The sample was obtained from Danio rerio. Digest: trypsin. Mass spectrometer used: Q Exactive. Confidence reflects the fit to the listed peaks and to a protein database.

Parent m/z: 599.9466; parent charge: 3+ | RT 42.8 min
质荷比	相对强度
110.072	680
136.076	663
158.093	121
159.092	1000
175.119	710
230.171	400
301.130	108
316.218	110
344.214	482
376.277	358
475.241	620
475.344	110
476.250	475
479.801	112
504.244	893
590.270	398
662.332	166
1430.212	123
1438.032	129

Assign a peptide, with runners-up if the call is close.
#1 [+229.1629]-NC[+57.0215]WQNYLDYHR | 0.99

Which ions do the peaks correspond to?
175.119 -> y1, 475.241 -> y3, 590.270 -> y4, 344.214 -> b1, 504.244 -> b2, 158.093 -> y1-NH3, 316.218 -> a1, 476.250 -> a2, 662.332 -> a3, 301.130 -> internal-YH, 110.072 -> Imm-H, 136.076 -> Imm-Y, 159.092 -> Imm-W, 230.171 -> whole tag